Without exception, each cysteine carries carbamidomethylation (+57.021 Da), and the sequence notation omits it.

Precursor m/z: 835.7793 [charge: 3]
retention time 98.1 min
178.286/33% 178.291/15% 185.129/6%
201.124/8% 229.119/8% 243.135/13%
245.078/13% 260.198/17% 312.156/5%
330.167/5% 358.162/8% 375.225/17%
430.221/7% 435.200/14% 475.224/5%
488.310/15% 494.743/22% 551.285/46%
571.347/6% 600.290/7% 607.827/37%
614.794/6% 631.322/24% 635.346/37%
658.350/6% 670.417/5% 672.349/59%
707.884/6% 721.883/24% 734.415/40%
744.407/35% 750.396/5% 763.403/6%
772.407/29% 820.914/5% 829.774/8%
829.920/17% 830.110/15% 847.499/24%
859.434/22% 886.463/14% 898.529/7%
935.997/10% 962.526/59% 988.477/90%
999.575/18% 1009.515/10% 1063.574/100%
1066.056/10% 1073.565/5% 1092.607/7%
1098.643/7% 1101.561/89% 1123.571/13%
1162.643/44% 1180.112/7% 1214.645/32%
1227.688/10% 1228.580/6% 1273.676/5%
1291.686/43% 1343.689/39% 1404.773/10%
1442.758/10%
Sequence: RYDPVIDELLEVTDLVM[Oxidation]LDLK (confidence 99%)
Mods: oxidation on M17; Molecular formula: C112H185N25O37S; Monoisotopic mass: 2504.3084 Da; Precursor mass error: +3.1 ppm; Explained intensity: 93%; Bonds covered: 17 of 20; Source protein: Pyruvate formate-lyase 1-activating enzyme (pflA, P0A9N6); Residues: 112-132; Species: Escherichia coli; Measured neutral mass: 2504.316 Da
Peak identities: y(9) (1063.574), b(8) (988.477), b(9) (1101.561), b(11)(2+) (672.349), y(8) (962.526), b(9)(2+) (551.285), y(10) (1162.643), y(11) (1291.686), y(6) (734.415), b(11) (1343.689), b(10)(2+) (607.827), y(5) (635.346), b(6) (744.407), b(10) (1214.645), b(13)(2+) (772.407), b(5) (631.322), b(12)(2+) (721.883), y(7) (847.499), b(7) (859.434), b(8)(2+) (494.743), y(9)-CH4SO (999.575), y(2) (260.198), y(3) (375.225), b(14)(2+) (829.920), prec-NH3(3+) (830.110), y(4) (488.310), b(3) (435.200), b(15)(2+) (886.463), int EL (243.135), b(19)(2+) (1123.571), int DE (245.078), y(12) (1404.773), b(16)(2+) (935.997), b(18)(2+) (1066.056), b(12) (1442.758), b(17)(2+) (1009.515), y(11)-CH4SO (1227.688), int ID (229.119), int IDE (358.162), prec-H2O(3+) (829.774), int VT (201.124), y(10)-CH4SO (1098.643), b(20)(2+) (1180.112), y(8)-CH4SO (898.529), b(7)(2+) (430.221), b(13)-H2O(2+) (763.403), y(5)-CH4SO (571.347), b(14)-H2O(2+) (820.914), a(9) (1073.565), y(11)-H2O (1273.676), int EVT (330.167), int DPV (312.156), y(6)-CH4SO (670.417), int YDPV (475.224)

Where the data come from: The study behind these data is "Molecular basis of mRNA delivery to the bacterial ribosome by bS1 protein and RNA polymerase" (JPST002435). The sample was obtained from Escherichia coli. Sample details: fraction: peptide SEC fraction 6. The proteins underwent trypsin digestion. Acquisition: HCD on Orbitrap Fusion Lumos.